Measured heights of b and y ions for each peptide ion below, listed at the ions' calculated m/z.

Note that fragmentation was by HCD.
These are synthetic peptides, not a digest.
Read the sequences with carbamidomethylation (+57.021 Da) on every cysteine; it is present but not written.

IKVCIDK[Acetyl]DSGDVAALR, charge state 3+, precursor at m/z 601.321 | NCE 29
175.119 11 = y1
242.186 20 = b2
265.176 4 = y5++
288.203 7 = y2
341.255 8 = b3
359.240 30 = y3
430.277 100 = y4
450.255 3 = b7++
501.285 14 = b4
507.768 8 = b8++
529.346 57 = y5
537.283 10 = y10++
551.284 9 = b9++
579.795 2 = b10++
594.796 2 = y11++
614.369 20 = b5
637.308 14 = b11++
644.373 39 = y6
701.394 68 = y7
729.396 14 = b6
788.426 49 = y8
844.935 12 = y15++
899.502 8 = b7
903.453 43 = y9
1014.529 19 = b8
1188.585 3 = y11
1273.609 18 = b11

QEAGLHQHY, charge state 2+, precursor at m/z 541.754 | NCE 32
182.081 22 = y1
258.108 23 = b2
292.632 19 = y4++
319.140 100 = y2
329.146 10 = b3
349.174 12 = y5++
377.685 30 = y6++
413.204 32 = y7++
447.199 21 = y3
451.217 29 = b8++
477.725 4 = y8++
584.258 58 = y4
636.310 20 = b6
697.342 12 = y5
754.363 40 = y6
764.369 11 = b7
825.400 82 = y7
954.443 13 = y8

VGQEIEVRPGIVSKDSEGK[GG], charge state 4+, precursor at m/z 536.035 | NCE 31
131.081 1 = y1++
157.097 41 = b2
261.156 29 = y1
285.156 29 = b3
318.177 21 = y2
414.198 17 = b4
462.916 3 = y12+++
482.241 4 = y8++
495.939 6 = y13+++
527.282 9 = b5
533.288 8 = b10++
534.252 4 = y4
536.630 7 = b15+++
538.953 20 = y14+++
576.648 15 = y15+++
589.830 6 = b11++
615.820 6 = y11++
619.662 6 = y16+++
649.279 7 = y5
662.348 19 = y17+++
681.355 6 = y18+++
693.870 9 = y12++
743.405 37 = y13++
777.374 4 = y6
807.926 100 = y14++
864.468 51 = y15++
928.989 57 = y16++
963.474 4 = y8

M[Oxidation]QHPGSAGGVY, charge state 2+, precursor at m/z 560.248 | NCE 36
182.081 76 = y1
276.101 4 = b2
281.150 6 = y2
327.637 3 = b6++
363.155 4 = b7++
391.666 8 = b8++
413.160 48 = b3
420.177 3 = b9++
567.234 4 = b5
654.266 8 = b6
725.304 8 = b7
782.325 8 = b8
839.346 100 = b9
938.415 17 = b10

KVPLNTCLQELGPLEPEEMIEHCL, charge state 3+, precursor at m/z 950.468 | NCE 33
228.171 47 = b2
292.133 42 = y2
325.223 3 = b3
407.218 3 = b7++
429.191 95 = y3
438.307 8 = b4
463.760 5 = b8++
527.789 11 = b9++
552.350 5 = b5
558.234 42 = y4
579.252 39 = y9++
592.311 21 = b10++
648.853 2 = b11++
653.398 5 = b6
671.318 24 = y5
677.363 8 = b12++
725.890 3 = b13++
748.842 12 = y12++
777.352 3 = y13++
782.432 3 = b14++
802.359 20 = y6
813.429 9 = b7
926.513 14 = b8
931.401 14 = y7
1054.571 11 = b9
1060.444 8 = y8
1157.497 100 = y9
1183.614 20 = b10
1286.539 8 = y10
1296.698 11 = b11
1353.719 6 = b12

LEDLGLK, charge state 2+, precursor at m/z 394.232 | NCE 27
147.113 17 = y1
243.134 31 = b2
260.197 11 = y2
317.218 27 = y3
358.161 10 = b3
430.302 29 = y4
528.266 6 = b5
545.329 100 = y5
674.372 84 = y6

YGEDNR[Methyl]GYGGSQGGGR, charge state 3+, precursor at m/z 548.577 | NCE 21
221.092 22 = b2
237.625 3 = y5++
281.141 3 = y6++
338.162 3 = y8++
346.183 25 = y4
350.135 10 = b3
403.675 2 = b7++
448.204 2 = y10++
465.162 11 = b4
474.242 11 = y5
485.207 11 = b8++
513.717 5 = b9++
561.274 7 = y6
585.744 3 = b11++
590.284 29 = y12++
618.295 9 = y7
647.798 35 = y13++
649.773 10 = b12++
675.317 22 = y8
712.319 53 = y14++
740.830 100 = y15++
806.343 2 = b7
969.406 2 = b8
1083.449 3 = b10

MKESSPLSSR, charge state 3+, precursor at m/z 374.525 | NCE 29
175.119 36 = y1
262.151 10 = y2
280.164 5 = y5++
330.655 4 = b6++
349.183 100 = y3
462.267 31 = y4
476.217 6 = b4
559.320 11 = y5
563.249 42 = b5
646.352 5 = y6
660.302 4 = b6
733.384 5 = y7
773.386 2 = b7

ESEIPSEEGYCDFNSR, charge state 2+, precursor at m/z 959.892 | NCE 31
175.119 3 = y1
217.082 11 = b2
262.151 4 = y2
346.124 69 = b3
376.194 6 = y3
459.209 5 = b4
523.262 19 = y4
556.261 1 = b5
638.289 7 = y5
730.791 60 = y12++
787.333 6 = y13++
798.320 17 = y6
961.383 8 = y7
1018.405 42 = y8
1147.447 21 = y9
1276.490 11 = y10
1363.522 14 = y11
1460.575 100 = y12
1573.659 3 = y13

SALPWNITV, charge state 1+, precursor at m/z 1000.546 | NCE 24
369.213 2 = b4
446.261 2 = y4
555.293 5 = b5
669.336 21 = b6
729.393 100 = y6
782.420 74 = b7
842.477 13 = y7
883.467 16 = b8